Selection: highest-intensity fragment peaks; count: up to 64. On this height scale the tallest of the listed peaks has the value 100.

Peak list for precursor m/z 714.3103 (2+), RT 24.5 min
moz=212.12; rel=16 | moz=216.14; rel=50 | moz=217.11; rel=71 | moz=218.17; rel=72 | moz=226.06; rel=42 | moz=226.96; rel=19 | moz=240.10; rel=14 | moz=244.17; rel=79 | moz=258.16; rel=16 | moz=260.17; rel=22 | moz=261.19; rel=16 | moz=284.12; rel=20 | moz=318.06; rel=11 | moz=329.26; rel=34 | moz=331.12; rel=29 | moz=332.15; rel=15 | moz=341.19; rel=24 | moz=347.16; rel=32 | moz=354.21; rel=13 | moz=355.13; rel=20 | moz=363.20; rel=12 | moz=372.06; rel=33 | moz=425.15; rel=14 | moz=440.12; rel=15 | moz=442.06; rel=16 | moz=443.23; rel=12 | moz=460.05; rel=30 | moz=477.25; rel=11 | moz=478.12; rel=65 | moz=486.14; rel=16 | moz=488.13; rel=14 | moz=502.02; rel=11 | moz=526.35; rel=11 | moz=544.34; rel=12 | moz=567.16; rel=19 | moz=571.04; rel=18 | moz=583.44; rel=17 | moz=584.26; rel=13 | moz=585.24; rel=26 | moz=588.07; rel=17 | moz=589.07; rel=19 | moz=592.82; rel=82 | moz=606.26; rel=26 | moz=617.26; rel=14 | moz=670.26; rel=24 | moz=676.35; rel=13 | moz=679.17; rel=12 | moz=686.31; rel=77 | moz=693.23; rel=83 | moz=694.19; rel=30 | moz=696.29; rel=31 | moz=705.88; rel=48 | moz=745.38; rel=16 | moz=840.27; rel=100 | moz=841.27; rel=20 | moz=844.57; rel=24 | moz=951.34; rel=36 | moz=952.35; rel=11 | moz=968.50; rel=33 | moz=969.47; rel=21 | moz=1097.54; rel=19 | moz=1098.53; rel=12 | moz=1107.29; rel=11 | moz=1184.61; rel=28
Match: SENEQFSQMEAK [high]
PTMs: none | Elemental formula: C58H90N16O24S | Theoretical neutral mass: 1426.6035 Da | Intensity explained: 40% | Species: Bacillus subtilis | Order not fixed by the main ion series: S1-E2, A11-K12
Fragment matches: [(217.11, "b2+"), (218.17, "y2+"), (331.12, "b3+"), (347.16, "y3+"), (442.06, "b4-H2O+"), (460.05, "b4+"), (478.12, "y4+"), (571.04, "b5-NH3+"), (588.07, "b5+"), (606.26, "y5+"), (676.35, "y6-NH3+"), (693.23, "y6+"), (694.19, "y6+ M+1"), (840.27, "y7+"), (841.27, "y7+ M+1"), (968.50, "y8+"), (969.47, "y8+ M+1"), (1097.54, "y9+"), (1098.53, "y9+ M+1")]

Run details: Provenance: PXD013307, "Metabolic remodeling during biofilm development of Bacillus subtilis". The specimen is from Bacillus subtilis subsp. subtilis NCIB 3610 = ATCC 6051 = DSM 10. Sample conditions: strain: NCIB 3610; material: pellicle biofilm cells; time: 32 h. Enzyme: trypsin. For these spectra the fragmentation method was HCD. Fragment m/z values are accurate only to about 0.5.